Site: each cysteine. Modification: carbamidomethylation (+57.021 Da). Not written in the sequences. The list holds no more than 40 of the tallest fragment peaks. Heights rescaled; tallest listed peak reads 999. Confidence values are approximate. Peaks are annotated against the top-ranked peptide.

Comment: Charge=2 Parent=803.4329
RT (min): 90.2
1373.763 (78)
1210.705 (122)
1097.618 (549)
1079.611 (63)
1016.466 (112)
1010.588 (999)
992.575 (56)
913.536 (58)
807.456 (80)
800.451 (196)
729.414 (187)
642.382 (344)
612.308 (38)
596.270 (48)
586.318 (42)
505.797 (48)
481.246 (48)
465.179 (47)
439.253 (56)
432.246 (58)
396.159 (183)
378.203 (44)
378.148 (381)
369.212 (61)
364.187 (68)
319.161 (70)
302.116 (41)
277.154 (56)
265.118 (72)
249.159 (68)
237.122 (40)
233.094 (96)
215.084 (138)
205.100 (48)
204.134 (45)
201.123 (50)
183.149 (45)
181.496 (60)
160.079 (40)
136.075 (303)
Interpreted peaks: y2 +GK = 204.13, y3 +D = 319.16, y4 +L = 432.25, y6 +PL = 642.38, y7 +S = 729.41, y8 +A = 800.45, y9 +I = 913.54, y10 +P = 1010.59, y10(2+) = 505.80, y11 +S = 1097.62, y12 +L = 1210.71, y13 +Y = 1373.76, b2 +MT = 233.09, b3 +Y = 396.16, b5 +LS = 596.27, y10-H2O = 992.58, y11-H2O = 1079.61, b2-H2O = 215.08, b3-H2O = 378.15, a2 = 205.10, int(LS) = 201.12, int(TY-CO) = 237.12, int(YL-CO) = 249.16, int(TY) = 265.12, int(YL) = 277.15, int(YLS) = 364.19, int(SPIA) = 369.21, int(TYL) = 378.20, int(PLLD) = 439.25, immonium Y = 136.08
Peptide candidates:
* MTYLSPIASPLLDGK (99%)
Formula: C73H120N16O22S; Calculated monoisotopic mass: 1604.8484 Da; Precursor error: +1.8 ppm; Backbone bonds with an ion: 11 of 14; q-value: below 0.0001; From protein: 60S ribosomal protein L7a, putative (TGME49_313560, A0A125YHF9); Organism: Toxoplasma gondii

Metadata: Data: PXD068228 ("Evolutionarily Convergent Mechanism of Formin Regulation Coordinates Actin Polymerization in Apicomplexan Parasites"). Taxonomy: Toxoplasma gondii ME49. Conditions of this sample: strain: ME49; extract: in-gel tryptic digest. The enzyme used for digestion was trypsin. Measurements were performed with Orbitrap Eclipse as the instrument.